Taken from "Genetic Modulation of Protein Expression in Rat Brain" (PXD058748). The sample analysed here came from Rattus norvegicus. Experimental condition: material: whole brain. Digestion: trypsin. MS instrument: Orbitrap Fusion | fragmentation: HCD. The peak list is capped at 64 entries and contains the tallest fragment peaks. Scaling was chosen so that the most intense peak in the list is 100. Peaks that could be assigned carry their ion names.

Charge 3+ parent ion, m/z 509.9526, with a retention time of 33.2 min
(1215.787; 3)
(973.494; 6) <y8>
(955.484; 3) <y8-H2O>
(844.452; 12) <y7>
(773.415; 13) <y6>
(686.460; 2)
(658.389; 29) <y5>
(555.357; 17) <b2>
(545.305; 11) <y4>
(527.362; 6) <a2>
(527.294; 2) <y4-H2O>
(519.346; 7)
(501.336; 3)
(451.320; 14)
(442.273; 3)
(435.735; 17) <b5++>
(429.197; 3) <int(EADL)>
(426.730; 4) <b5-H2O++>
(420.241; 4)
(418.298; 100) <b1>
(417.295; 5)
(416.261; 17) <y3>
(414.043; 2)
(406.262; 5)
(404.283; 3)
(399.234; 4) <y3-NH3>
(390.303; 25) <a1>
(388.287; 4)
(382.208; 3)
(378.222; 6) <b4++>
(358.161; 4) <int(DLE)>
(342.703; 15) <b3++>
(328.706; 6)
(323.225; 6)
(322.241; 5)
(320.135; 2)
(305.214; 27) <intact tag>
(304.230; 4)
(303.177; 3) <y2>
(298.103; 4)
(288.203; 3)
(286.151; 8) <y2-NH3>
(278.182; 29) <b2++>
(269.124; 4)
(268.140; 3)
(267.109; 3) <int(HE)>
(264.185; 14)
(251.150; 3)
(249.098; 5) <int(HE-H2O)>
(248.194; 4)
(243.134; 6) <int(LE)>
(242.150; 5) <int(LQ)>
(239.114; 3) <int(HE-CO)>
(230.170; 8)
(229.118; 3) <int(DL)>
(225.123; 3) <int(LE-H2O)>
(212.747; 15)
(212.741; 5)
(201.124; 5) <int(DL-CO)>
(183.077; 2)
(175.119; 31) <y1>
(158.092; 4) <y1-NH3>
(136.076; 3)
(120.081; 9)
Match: [TMTpro]-LHEADLELQR
Estimated probability: 99%
Not ruled out: -
Elemental formula: C60[13C]7H111N17[15N]2O21; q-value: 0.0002; Protein: Hook microtubule-tethering protein 2 (Hook2, A0ABK0LU36); Position in protein: 584-593; Taxon: Rattus norvegicus; Precursor neutral mass: 1526.836 Da; Order not fixed by the main ion series: none